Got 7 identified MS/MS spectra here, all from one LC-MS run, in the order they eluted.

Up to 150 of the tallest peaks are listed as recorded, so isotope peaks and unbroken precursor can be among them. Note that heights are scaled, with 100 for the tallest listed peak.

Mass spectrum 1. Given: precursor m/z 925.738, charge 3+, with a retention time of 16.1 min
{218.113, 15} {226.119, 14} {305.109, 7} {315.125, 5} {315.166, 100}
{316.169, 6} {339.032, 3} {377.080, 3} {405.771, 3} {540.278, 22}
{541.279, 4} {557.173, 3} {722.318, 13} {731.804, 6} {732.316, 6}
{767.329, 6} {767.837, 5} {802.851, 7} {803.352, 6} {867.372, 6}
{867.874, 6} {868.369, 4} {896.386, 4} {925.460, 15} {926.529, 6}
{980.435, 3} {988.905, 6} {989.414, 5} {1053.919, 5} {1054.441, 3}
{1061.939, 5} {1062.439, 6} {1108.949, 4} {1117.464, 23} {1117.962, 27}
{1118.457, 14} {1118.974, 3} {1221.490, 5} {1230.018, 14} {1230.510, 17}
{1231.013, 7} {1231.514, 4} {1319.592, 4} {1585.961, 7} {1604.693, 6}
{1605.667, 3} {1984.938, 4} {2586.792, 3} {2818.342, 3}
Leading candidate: STHSTAHPEAAEEGGAAEGGEEQPQPAQ selected as M+2
Confidence: 0.90
Runners-up: -
Monoisotopic mass: 2772.1859 Da; Backbone bonds with an ion: 9 of 27; Taxon: Psylliodes chrysocephalus; Measured neutral mass: 2774.192 Da (M+2 peak)
Fragment matches: 218.113 y2, 226.119 int(QP), 315.166 y3, 316.169 y3+i, 540.278 y5, 541.279 y5+i, 722.318 b7, 731.804 b15(2+), 767.329 b16(2+), 767.837 b16(2+)+i, 802.851 b17(2+), 803.352 b17(2+)+i, 867.372 b18(2+), 867.874 b18(2+)+i, 868.369 b18(2+)+2i, 988.905 b21(2+), 989.414 b21(2+)+i, 1108.949 b23-NH3(2+), 1117.464 b23(2+), 1117.962 b23(2+)+i, 1118.457 b23(2+)+2i, 1230.018 b25(2+), 1230.510 b25(2+)+i, 1231.013 b25(2+)+2i, 1231.514 b25(2+)+3i, 1604.693 b17

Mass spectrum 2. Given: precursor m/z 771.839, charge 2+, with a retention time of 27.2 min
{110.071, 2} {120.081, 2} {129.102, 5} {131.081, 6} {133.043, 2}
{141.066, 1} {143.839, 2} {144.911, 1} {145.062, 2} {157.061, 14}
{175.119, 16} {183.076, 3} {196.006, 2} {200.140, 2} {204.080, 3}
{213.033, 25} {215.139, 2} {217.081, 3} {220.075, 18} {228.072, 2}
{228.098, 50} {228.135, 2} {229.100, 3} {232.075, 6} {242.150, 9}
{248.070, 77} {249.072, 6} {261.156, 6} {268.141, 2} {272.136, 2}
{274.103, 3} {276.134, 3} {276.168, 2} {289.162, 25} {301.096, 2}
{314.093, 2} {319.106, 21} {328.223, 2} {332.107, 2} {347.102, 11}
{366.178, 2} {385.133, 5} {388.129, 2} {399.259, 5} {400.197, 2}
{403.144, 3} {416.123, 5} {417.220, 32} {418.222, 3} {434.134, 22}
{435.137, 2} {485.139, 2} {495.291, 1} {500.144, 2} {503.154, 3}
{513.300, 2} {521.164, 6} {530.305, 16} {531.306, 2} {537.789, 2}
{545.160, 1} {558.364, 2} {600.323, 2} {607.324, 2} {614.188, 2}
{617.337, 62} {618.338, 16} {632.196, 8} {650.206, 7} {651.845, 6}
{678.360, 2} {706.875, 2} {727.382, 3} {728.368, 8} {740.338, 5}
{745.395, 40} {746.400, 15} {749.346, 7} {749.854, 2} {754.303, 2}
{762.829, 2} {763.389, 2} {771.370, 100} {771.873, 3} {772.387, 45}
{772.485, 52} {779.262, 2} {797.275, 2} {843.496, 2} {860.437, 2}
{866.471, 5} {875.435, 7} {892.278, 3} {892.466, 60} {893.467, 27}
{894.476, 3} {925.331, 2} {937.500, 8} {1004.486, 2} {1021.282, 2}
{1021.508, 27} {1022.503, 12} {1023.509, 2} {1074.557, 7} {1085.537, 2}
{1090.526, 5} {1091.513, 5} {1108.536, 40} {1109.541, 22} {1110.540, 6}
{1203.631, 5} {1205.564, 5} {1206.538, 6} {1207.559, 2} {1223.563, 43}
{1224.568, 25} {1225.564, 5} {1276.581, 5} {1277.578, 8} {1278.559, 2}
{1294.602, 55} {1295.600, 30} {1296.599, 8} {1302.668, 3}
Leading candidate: SC[Carbamidomethyl]ADSEFQSLQNR selected as M+1
Confidence: 0.99
Runners-up: -
Monoisotopic mass: 1540.6576 Da; Backbone bonds with an ion: 11 of 12; Taxon: Psylliodes chrysocephalus; Measured neutral mass: 1541.663 Da (M+1 peak)
Fragment matches: 120.081 immonium F, 133.043 immonium C(cam), 175.119 y1, 204.080 int(C[Carbamidomethyl]A-CO), 217.081 int(SE), 220.075 a2, 232.075 int(C[Carbamidomethyl]A), 242.150 int(LQ), 248.070 b2, 249.072 b2+i, 272.136 y2-NH3, 274.103 int(ADS), 276.134 int(FQ), 289.162 y2, 301.096 b3-H2O, 319.106 b3, 332.107 int(DSE), 347.102 int(C[Carbamidomethyl]AD), 400.197 y3-NH3, 403.144 int(ADSE), 416.123 b4-H2O, 417.220 y3, 418.222 y3+i, 434.134 b4, 435.137 b4+i, 503.154 b5-H2O, 521.164 b5, 530.305 y4, 531.306 y4+i, 617.337 y5, 618.338 y5+i, 632.196 b6-H2O, 650.206 b6, 727.382 y6-H2O, 728.368 y6-NH3, 745.395 y6, 746.400 y6+i, 762.829 precursor-NH3(2+), 779.262 b7-H2O, 797.275 b7, 875.435 y7-NH3, 892.466 y7, 893.467 y7+i, 894.476 y7+2i, 925.331 b8, 1004.486 y8-NH3, 1021.508 y8, 1022.503 y8+i, 1023.509 y8+2i, 1090.526 y9-H2O, 1091.513 y9-NH3, 1108.536 y9, 1109.541 y9+i, 1110.540 y9+2i, 1205.564 y10-H2O, 1206.538 y10-NH3, 1223.563 y10, 1224.568 y10+i, 1225.564 y10+2i, 1276.581 y11-H2O, 1277.578 y11-NH3, 1294.602 y11, 1295.600 y11+i, 1296.599 y11+2i

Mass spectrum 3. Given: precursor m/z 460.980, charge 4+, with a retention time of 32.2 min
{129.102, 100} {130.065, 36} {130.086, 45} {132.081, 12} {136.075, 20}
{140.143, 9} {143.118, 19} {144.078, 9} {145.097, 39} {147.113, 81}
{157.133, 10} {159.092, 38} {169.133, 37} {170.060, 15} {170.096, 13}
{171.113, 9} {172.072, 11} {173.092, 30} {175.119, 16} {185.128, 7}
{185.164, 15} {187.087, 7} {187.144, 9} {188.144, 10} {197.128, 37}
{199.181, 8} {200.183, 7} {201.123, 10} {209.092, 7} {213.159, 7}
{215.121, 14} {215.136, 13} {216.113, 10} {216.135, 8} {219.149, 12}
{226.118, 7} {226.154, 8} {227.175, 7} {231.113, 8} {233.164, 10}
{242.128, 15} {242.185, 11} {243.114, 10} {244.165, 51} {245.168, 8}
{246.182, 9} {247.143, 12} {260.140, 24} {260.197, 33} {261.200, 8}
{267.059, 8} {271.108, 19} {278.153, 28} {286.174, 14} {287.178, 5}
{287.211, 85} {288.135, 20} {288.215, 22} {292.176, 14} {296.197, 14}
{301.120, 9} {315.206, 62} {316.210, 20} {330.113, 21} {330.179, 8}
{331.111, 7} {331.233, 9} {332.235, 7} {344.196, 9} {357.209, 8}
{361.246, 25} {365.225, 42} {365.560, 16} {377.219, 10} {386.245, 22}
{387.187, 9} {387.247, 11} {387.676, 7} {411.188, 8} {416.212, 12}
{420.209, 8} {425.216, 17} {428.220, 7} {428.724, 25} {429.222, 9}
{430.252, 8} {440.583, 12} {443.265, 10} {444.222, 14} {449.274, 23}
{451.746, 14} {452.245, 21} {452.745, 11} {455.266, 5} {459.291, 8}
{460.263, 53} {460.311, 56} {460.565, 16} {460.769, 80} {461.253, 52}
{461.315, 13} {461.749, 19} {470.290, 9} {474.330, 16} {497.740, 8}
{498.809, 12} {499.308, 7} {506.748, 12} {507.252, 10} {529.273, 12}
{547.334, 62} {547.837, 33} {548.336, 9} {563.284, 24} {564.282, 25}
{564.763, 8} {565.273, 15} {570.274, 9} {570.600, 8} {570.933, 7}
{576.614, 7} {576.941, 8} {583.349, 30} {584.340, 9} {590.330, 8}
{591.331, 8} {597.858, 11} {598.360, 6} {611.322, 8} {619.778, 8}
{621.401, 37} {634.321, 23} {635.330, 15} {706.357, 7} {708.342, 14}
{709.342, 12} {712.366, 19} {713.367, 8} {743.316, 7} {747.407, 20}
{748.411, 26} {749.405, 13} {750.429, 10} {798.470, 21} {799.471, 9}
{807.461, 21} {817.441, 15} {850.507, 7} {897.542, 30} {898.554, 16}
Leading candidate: IKIDNEDYHTSFVMK selected as M+1
Confidence: 0.99
Runners-up: -
Monoisotopic mass: 1838.8873 Da; Backbone bonds with an ion: 11 of 14; Taxon: Psylliodes chrysocephalus; Measured neutral mass: 1839.891 Da (M+1 peak)
Fragment matches: 129.102 y1-H2O, 130.086 y1-NH3, 136.075 immonium Y, 147.113 y1, 169.133 b3-H2O(2+), 242.185 b2, 260.140 y2-H2O, 278.153 y2, 377.219 y3, 416.212 y7-H2O(2+), 425.216 y7(2+), 470.290 b4, 497.740 y8-H2O(2+), 506.748 y8(2+), 507.252 y8(2+)+i, 564.763 b9(2+), 565.273 b14(3+), 584.340 b5, 611.322 y5, 619.778 y10-H2O(2+), 712.366 y6, 713.367 y6+i, 743.316 y12(2+)

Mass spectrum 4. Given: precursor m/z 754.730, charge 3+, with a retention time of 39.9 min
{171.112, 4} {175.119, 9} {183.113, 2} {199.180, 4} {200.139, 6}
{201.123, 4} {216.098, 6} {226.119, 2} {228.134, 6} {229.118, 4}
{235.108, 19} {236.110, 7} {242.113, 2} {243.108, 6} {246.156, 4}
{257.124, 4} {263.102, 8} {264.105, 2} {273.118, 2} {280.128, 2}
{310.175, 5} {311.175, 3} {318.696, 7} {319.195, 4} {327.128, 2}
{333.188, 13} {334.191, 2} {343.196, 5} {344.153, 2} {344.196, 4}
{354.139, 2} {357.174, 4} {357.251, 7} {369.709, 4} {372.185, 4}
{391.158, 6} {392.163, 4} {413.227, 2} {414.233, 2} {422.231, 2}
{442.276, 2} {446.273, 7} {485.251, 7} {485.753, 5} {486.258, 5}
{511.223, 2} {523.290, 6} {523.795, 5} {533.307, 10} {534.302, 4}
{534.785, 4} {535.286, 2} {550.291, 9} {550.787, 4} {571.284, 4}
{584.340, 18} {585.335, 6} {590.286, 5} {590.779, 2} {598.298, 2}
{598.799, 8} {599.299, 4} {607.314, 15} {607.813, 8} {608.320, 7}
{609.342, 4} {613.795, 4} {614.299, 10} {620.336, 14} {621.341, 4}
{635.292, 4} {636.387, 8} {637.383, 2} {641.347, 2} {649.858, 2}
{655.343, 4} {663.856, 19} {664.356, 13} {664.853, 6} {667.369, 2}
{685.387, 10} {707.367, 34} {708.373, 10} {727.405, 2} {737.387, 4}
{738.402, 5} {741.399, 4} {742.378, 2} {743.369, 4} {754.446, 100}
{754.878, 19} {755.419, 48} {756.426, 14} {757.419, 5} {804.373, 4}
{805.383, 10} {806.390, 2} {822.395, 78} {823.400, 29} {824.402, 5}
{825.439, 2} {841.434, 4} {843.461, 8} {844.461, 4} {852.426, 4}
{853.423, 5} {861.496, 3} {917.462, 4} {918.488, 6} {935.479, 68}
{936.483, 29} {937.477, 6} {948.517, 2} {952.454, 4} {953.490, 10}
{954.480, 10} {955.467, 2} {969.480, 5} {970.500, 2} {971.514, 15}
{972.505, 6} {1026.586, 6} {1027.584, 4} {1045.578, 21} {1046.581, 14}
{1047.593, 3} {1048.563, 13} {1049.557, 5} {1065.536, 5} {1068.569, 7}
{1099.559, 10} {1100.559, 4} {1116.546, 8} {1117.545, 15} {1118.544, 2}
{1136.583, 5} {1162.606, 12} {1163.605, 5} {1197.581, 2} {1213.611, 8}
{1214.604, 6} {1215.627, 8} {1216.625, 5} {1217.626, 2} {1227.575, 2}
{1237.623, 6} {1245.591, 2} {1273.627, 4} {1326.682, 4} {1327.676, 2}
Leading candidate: KVDAGLTASQQNLLDSSSISAR selected as M+1
Confidence: 0.99
Runners-up: -
Monoisotopic mass: 2260.1659 Da; Backbone bonds with an ion: 17 of 21; Taxon: Psylliodes chrysocephalus; Measured neutral mass: 2261.168 Da (M+1 peak)
Fragment matches: 171.112 int(GL), 175.119 y1, 183.113 int(SI-H2O), 200.139 int(NL-CO), 201.123 int(SI), 216.098 int(SQ), 228.134 int(NL), 229.118 int(LD), 243.108 int(QN), 246.156 y2, 257.124 int(QQ), 333.188 y3, 334.191 y3+i, 343.196 b3, 344.153 int(SQQ), 357.174 int(DAGL), 369.709 b8-H2O(2+), 413.227 b9-H2O(2+), 414.233 b4, 422.231 b9(2+), 446.273 y4, 533.307 y5, 550.291 b11(2+), 584.340 b6, 598.799 b12-NH3(2+), 599.299 b12-NH3(2+)+i, 607.314 b12(2+), 607.813 b12(2+)+i, 608.320 b12(2+)+2i, 620.336 y6, 621.341 y6+i, 655.343 b13-NH3(2+), 663.856 b13(2+), 664.356 b13(2+)+i, 664.853 b13(2+)+2i, 667.369 b7-H2O, 685.387 b7, 707.367 y7, 708.373 y7+i, 822.395 y8, 823.400 y8+i, 824.402 y8+2i, 825.439 b9-H2O, 843.461 b9, 844.461 b9+i, 917.462 y9-H2O, 935.479 y9, 936.483 y9+i, 954.480 b10-NH3, 971.514 b10, 1048.563 y10, 1162.606 y11, 1163.605 y11+i, 1213.611 b12, 1214.604 b12+i, 1273.627 y12-NH3

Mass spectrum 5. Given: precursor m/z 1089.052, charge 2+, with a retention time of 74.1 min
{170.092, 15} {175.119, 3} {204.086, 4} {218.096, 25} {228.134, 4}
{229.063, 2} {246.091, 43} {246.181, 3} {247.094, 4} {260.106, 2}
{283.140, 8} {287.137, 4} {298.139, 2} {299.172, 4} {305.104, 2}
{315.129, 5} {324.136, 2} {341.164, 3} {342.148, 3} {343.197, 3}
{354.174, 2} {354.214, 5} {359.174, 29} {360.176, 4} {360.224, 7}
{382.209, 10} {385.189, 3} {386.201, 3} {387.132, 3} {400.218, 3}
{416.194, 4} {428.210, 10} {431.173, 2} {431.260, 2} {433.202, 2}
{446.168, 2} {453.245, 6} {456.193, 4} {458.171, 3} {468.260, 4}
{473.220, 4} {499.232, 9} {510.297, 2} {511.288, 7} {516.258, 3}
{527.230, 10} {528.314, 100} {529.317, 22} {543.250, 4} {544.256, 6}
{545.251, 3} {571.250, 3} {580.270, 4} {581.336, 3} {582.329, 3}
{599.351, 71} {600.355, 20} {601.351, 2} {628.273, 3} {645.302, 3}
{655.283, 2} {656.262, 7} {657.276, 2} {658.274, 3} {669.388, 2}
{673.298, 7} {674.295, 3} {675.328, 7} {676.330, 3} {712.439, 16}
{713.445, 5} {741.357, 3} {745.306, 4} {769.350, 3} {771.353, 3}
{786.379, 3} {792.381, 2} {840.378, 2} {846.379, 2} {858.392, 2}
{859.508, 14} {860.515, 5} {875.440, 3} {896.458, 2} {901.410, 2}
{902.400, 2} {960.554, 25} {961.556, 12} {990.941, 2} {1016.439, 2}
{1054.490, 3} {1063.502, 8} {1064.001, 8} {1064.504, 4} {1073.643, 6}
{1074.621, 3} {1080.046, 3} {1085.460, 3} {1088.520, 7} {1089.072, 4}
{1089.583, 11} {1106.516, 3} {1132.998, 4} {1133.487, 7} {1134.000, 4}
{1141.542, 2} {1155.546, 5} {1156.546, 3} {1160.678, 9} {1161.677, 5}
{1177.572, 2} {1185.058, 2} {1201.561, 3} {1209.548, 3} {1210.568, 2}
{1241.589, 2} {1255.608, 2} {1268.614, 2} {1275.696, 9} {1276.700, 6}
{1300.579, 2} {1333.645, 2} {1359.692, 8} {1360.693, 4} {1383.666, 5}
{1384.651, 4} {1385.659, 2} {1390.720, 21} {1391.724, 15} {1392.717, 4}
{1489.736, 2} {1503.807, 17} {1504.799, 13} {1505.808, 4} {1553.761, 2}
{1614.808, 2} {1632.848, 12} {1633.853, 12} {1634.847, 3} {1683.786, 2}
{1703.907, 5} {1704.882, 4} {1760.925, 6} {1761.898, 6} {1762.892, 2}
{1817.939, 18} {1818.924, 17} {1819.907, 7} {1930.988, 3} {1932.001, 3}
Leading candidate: NMLGGAELDDSITFIAPANVK selected as M+1
Confidence: 0.99
Runners-up: -
Monoisotopic mass: 2175.0882 Da; Backbone bonds with an ion: 18 of 20; Taxon: Psylliodes chrysocephalus; Measured neutral mass: 2176.089 Da (M+1 peak)
Fragment matches: 218.096 a2, 228.134 int(LGG), 229.063 b2-NH3, 246.091 b2, 246.181 y2, 247.094 b2+i, 283.140 int(PAN), 299.172 int(LGGA), 315.129 int(GGAE), 341.164 b3-H2O, 342.148 b3-NH3, 343.197 y3-NH3, 359.174 b3, 360.176 b3+i, 360.224 y3, 382.209 int(PANV), 416.194 b4, 431.260 y4, 456.193 b5-NH3, 473.220 b5, 511.288 y5-NH3, 516.258 a6, 527.230 b6-NH3, 528.314 y5, 529.317 y5+i, 544.256 b6, 582.329 y6-NH3, 599.351 y6, 600.355 y6+i, 645.302 a7, 655.283 b7-H2O, 656.262 b7-NH3, 673.298 b7, 674.295 b7+i, 712.439 y7, 713.445 y7+i, 769.350 b8-NH3, 786.379 b8, 859.508 y8, 860.515 y8+i, 901.410 b9, 960.554 y9, 961.556 y9+i, 1016.439 b10, 1073.643 y10, 1080.046 precursor-NH3(2+), 1085.460 b11-H2O, 1160.678 y11, 1161.677 y11+i, 1275.696 y12, 1276.700 y12+i, 1300.579 b13-NH3, 1390.720 y13, 1391.724 y13+i, 1392.717 y13+2i, 1503.807 y14, 1504.799 y14+i, 1505.808 y14+2i, 1632.848 y15, 1633.853 y15+i, 1634.847 y15+2i, 1703.907 y16, 1760.925 y17, 1817.939 y18, 1930.988 y19, 1932.001 y19+i

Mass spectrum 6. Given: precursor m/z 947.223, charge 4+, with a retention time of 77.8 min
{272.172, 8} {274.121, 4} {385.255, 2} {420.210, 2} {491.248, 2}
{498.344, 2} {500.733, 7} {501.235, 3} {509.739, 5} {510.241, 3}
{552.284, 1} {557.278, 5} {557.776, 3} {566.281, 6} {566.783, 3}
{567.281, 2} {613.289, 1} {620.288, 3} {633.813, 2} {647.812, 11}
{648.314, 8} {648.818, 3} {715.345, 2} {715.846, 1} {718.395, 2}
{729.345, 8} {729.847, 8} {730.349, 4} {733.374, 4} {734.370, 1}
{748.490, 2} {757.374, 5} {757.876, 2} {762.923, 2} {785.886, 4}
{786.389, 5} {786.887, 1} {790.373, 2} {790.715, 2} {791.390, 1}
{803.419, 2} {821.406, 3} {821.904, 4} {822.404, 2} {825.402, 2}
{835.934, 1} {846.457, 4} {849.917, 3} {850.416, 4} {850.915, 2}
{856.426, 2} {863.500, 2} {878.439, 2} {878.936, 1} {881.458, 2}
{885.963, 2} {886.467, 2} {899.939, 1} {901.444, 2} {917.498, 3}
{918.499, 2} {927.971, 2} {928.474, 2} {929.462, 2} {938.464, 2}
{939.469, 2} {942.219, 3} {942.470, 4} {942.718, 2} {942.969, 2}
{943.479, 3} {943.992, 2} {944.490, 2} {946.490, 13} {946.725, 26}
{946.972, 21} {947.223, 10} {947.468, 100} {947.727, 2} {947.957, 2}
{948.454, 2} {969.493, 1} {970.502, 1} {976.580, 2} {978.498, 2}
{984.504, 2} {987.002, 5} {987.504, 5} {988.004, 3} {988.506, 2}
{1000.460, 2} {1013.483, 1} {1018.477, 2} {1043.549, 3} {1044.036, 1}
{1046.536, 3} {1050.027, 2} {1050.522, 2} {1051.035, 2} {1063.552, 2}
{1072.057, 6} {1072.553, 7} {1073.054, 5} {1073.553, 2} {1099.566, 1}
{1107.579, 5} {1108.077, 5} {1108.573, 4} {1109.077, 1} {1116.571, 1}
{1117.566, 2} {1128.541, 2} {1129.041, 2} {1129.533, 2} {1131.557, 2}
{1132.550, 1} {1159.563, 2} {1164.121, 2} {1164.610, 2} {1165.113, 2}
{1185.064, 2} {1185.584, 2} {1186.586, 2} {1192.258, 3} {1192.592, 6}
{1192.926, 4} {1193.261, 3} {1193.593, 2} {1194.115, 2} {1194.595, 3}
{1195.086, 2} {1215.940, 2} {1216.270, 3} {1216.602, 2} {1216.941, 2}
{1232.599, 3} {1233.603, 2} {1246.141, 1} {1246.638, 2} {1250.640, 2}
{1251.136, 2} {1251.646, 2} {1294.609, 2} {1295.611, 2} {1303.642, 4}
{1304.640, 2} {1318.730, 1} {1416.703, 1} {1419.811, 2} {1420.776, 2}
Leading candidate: HQSAHLDAGTIYYLAGLSDTSYTNEVLDHILIPR selected as M+2
Confidence: 0.90
Runners-up: -
Monoisotopic mass: 3782.8904 Da; Backbone bonds with an ion: 17 of 33; Taxon: Psylliodes chrysocephalus; Measured neutral mass: 3784.863 Da (M+2 peak)
Fragment matches: 272.172 y2, 385.255 y3, 498.344 y4, 500.733 b10-H2O(2+), 501.235 b10-H2O(2+)+i, 509.739 b10(2+), 510.241 b10(2+)+i, 557.278 b11-H2O(2+), 557.776 b11-H2O(2+)+i, 566.281 b11(2+), 566.783 b11(2+)+i, 567.281 b11(2+)+2i, 647.812 b12(2+), 648.314 b12(2+)+i, 648.818 b12(2+)+2i, 729.345 b13(2+), 729.847 b13(2+)+i, 730.349 b13(2+)+2i, 748.490 y6, 785.886 b14(2+), 786.389 b14(2+)+i, 786.887 b14(2+)+2i, 821.406 b15(2+), 821.904 b15(2+)+i, 822.404 b15(2+)+2i, 849.917 b16(2+), 850.416 b16(2+)+i, 850.915 b16(2+)+2i, 863.500 y7, 885.963 y15(2+), 886.467 y15(2+)+i, 942.219 precursor-H2O(4+), 942.470 precursor-NH3(4+), 942.718 precursor-NH3(4+)+i, 942.969 precursor-NH3(4+)+2i, 946.725 precursor(4+), 946.972 precursor(4+)+i, 947.223 precursor(4+)+2i, 976.580 y8, 978.498 y17-NH3(2+), 987.002 y17(2+), 987.504 y17(2+)+i, 988.004 y17(2+)+2i, 988.506 y17(2+)+3i, 1000.460 b10-H2O, 1018.477 b10, 1043.549 y18(2+), 1063.552 y19-NH3(2+), 1072.057 y19(2+), 1072.553 y19(2+)+i, 1073.054 y19(2+)+2i, 1073.553 y19(2+)+3i, 1107.579 y20(2+), 1108.077 y20(2+)+i, 1108.573 y20(2+)+2i, 1109.077 y20(2+)+3i, 1131.557 b11, 1132.550 b11+i, 1164.121 y21(2+), 1294.609 b12, 1295.611 b12+i, 1318.730 y11, 1419.811 y12

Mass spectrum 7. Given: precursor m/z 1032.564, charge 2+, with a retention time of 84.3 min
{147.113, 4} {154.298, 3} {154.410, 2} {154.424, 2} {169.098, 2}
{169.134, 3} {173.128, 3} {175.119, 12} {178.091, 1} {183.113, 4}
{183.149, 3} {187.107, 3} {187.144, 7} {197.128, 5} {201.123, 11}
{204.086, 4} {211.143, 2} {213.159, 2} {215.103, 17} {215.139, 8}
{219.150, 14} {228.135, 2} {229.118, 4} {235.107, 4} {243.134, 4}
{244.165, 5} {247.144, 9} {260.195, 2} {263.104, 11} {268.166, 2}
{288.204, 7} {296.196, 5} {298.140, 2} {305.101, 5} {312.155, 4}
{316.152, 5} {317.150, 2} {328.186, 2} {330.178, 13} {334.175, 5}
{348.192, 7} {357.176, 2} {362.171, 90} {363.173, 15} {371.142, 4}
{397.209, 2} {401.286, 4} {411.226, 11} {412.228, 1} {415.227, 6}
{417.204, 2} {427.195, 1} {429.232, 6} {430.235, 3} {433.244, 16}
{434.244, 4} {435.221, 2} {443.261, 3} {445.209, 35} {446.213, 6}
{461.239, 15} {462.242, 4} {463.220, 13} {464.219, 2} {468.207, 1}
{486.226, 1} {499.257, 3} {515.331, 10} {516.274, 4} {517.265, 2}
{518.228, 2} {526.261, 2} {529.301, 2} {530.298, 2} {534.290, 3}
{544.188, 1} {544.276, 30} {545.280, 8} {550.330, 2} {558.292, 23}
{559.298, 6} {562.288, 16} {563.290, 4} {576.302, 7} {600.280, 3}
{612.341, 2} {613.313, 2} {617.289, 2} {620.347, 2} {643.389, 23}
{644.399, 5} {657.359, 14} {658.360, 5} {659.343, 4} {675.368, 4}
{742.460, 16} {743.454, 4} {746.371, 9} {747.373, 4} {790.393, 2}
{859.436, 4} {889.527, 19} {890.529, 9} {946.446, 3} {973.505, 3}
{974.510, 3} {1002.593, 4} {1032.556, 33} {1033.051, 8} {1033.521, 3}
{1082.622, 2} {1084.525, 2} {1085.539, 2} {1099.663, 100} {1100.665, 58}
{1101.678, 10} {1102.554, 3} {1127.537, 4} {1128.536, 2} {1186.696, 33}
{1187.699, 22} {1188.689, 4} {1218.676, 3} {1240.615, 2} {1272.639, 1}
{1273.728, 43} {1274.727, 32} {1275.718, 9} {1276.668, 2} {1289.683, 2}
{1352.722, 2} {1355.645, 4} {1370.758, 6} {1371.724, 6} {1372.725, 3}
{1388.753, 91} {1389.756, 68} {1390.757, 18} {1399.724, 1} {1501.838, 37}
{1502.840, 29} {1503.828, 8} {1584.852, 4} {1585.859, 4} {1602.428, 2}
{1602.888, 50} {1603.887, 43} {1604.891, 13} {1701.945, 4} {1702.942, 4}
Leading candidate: VDFVTIDSSPIFVQNLLR selected as M+1
Confidence: 0.99
Runners-up: -
Monoisotopic mass: 2062.1099 Da; Backbone bonds with an ion: 15 of 17; Taxon: Psylliodes chrysocephalus; Measured neutral mass: 2063.113 Da (M+1 peak)
Fragment matches: 173.128 int(VT-CO), 175.119 y1, 183.113 int(VT-H2O), 183.149 int(PI-CO), 187.107 a2, 187.144 int(TI-CO), 197.128 int(TI-H2O), 201.123 int(VT), 211.143 int(PI), 215.103 b2, 215.139 int(TI), 219.150 int(FV-CO), 228.135 int(VQ), 229.118 int(ID), 235.107 int(DF-CO), 247.144 int(FV), 263.104 int(DF), 288.204 y2, 298.140 int(IDS-H2O), 316.152 int(IDS), 334.175 a3, 348.192 int(FVT), 362.171 b3, 363.173 b3+i, 401.286 y3, 429.232 int(VTID), 430.235 int(VTID)+i, 433.244 a4, 434.244 a4+i, 461.239 b4, 462.242 b4+i, 463.220 int(DFVT), 464.219 int(DFVT)+i, 515.331 y4, 534.290 a5, 544.276 b5-H2O, 545.280 b5-H2O+i, 550.330 y9(2+), 562.288 b5, 563.290 b5+i, 643.389 y5, 657.359 b6-H2O, 658.360 b6-H2O+i, 675.368 b6, 742.460 y6, 790.393 b7, 889.527 y7, 890.529 y7+i, 946.446 b9-H2O, 1099.663 y9, 1100.665 y9+i, 1101.678 y9+2i, 1186.696 y10, 1187.699 y10+i, 1273.728 y11, 1274.727 y11+i, 1371.724 y12-NH3, 1372.725 y12-NH3+i, 1388.753 y12, 1389.756 y12+i, 1390.757 y12+2i, 1501.838 y13, 1502.840 y13+i, 1585.859 y14-NH3, 1602.888 y14, 1603.887 y14+i, 1604.891 y14+2i, 1701.945 y15, 1702.942 y15+i

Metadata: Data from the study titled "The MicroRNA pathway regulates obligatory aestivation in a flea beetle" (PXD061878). organism=Psylliodes chrysocephalus. Sample conditions: material: whole body, adult females (pool of 4). The proteins were cleaved with trypsin. Fragmentation: HCD; instrument: Q Exactive.